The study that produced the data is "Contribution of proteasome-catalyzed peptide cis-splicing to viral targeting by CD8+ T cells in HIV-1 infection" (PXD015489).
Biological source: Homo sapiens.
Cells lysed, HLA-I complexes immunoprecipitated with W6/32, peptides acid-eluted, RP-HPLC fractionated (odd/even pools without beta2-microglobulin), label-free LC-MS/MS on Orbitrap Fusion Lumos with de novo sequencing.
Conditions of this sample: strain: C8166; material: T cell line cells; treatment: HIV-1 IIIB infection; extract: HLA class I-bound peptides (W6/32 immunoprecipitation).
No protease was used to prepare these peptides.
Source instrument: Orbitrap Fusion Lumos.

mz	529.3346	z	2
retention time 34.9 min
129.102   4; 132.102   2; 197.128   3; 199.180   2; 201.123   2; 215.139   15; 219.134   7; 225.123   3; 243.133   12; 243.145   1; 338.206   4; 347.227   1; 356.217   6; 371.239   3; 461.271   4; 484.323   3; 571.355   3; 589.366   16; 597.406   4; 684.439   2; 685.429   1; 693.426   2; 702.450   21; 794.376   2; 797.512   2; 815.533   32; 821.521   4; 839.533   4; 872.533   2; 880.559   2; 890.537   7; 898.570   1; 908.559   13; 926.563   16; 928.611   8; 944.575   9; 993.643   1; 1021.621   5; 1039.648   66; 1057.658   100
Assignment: ELLLKNKSL (99%)
Mods: none
Formula: C48H88N12O14
Share of listed intensity explained: 73%
Bonds covered: 8 of 8
Organism: Homo sapiens
Measured neutral mass: 1056.655 Da
Residues whose order the peaks leave open: none
Fragment ions:
1057.658 → precursor
815.533 → y7
702.450 → y6
926.563 → b8
589.366 → y5
215.139 → a2
908.559 → b8-H2O
243.133 → b2
928.611 → y8
219.134 → y2
356.217 → b3
461.271 → y4
839.533 → b7
338.206 → b3-H2O
821.521 → b7-H2O
571.355 → y5-H2O
484.323 → internal-LKNK
225.123 → b2-H2O
371.239 → internal-KNK
684.439 → y6-H2O
201.123 → y2-H2O
693.426 → b6-H2O
132.102 → y1
243.145 → internal-KN
898.570 → a8
347.227 → y3
685.429 → y6-NH3